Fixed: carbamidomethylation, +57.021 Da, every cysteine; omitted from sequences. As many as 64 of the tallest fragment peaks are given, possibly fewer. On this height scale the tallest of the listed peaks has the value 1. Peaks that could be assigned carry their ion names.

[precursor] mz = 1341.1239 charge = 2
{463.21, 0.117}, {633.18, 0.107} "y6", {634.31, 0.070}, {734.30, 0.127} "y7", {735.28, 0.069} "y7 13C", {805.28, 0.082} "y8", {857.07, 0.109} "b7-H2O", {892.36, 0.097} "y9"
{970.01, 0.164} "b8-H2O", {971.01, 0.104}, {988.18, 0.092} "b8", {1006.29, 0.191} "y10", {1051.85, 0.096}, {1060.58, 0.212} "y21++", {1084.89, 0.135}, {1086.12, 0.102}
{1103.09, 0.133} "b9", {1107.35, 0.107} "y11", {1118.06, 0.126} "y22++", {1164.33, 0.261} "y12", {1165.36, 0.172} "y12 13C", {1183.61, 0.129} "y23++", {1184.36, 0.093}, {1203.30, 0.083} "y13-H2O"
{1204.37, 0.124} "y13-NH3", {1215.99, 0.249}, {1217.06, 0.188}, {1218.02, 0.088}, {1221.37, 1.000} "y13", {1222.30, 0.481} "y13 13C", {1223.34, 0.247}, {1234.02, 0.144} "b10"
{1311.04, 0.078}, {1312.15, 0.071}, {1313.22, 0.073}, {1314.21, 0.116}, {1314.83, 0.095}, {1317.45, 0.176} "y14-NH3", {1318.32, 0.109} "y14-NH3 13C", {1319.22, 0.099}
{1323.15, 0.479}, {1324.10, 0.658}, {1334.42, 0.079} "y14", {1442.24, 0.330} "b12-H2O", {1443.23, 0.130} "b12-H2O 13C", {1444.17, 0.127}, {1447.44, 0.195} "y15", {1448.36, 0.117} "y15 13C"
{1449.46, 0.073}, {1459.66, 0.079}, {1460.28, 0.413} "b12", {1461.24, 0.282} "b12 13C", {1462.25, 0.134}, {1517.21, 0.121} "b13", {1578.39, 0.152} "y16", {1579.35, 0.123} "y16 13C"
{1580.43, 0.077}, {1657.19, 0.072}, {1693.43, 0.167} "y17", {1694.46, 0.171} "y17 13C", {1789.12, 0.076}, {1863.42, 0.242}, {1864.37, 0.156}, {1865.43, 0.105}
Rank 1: EWMDQQGLDMLLGGTNSATGLAMNK
ID confidence: 0.99
Not ruled out: none found
Monoisotopic mass: 2680.2295 Da
Error: +1.4 ppm
Intensity explained: 60%
Bonds covered: 15 of 24
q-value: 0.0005
Measured neutral mass: 2680.233 Da
Order not fixed by the main ion series: E1-W2, Q5-L8, G20-K25

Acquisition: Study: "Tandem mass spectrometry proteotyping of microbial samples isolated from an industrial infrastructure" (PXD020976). The protease used was trypsin. The mass spectrometer was LTQ Orbitrap. Fragments were measured at unit resolution, so match them within 0.5 m/z.